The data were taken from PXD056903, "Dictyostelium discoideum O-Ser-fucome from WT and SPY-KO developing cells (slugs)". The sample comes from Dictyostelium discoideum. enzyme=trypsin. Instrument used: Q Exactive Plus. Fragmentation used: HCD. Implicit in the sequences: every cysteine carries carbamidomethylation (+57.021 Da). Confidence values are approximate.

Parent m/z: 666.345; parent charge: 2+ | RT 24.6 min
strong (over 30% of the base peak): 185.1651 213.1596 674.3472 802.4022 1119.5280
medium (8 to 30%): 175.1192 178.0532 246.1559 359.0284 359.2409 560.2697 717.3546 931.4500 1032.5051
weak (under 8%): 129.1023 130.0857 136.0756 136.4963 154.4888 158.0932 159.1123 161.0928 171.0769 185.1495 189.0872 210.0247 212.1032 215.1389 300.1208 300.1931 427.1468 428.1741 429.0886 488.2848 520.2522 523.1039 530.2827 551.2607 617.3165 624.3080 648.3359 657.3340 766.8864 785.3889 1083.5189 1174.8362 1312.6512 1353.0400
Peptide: VISTEQGEELAR
Estimated probability: 99%
Modified residues: none
Cleavages seen: 9 of 11
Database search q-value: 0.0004
Order taken from the database: V1-I2, G7-E8
Fragment annotation: y1-NH3 (158.0932) | internal-ST-CO (161.0928) | internal-ST-H2O (171.0769) | y1 (175.1192) | a2 (185.1651) | internal-ST (189.0872) | b2 (213.1596) | y2 (246.1559) | b3 (300.1931) | y3 (359.2409) | y4 (488.2848) | b5 (530.2827) | y10-H2O^2+ (551.2607) | y10^2+ (560.2697) | precursor-H2O^2+ (657.3340) | y6 (674.3472) | y7-NH3 (785.3889) | y7 (802.4022) | y8 (931.4500) | y9 (1032.5051) | y10 (1119.5280)